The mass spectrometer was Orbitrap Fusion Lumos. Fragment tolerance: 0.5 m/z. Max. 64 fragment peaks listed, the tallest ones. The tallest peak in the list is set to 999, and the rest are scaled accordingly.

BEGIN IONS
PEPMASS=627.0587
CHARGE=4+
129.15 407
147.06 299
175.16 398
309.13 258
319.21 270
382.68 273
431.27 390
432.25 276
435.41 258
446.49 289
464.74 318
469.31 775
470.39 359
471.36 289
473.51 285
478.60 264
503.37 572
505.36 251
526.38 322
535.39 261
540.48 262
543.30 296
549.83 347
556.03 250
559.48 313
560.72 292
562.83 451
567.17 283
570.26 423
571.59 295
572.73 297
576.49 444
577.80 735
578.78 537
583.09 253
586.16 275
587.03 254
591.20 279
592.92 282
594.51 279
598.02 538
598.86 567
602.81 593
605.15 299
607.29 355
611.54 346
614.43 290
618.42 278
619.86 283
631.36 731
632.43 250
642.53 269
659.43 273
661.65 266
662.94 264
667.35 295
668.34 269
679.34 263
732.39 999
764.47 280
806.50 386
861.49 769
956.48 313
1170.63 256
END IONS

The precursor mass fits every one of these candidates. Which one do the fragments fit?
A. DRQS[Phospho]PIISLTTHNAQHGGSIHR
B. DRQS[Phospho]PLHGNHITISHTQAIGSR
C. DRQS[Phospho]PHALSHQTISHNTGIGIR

Answer B: DRQS[Phospho]PLHGNHITISHTQAIGSR.

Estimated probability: 99%
Assignments:
175.16  y1 +R
319.21  y3 +GS
432.25  y4 +I
503.37  y5 +A
631.36  y6 +Q
732.39  y7 +T
435.41  y8^2 +H
956.48  y9 +S
535.39  y10^2 +I
1170.63  y11 +T
642.53  y12^2 +I
567.17  b4
543.30  b9^2
469.31  b4-H3PO4
679.34  b6-H3PO4
562.83  b10-H3PO4^2
586.16  y11^2 or b15-H2O^3
659.43  b11-H2O^2 or b18-H3PO4^3
602.81  precursor-H3PO4^4
632.43  y6 iso1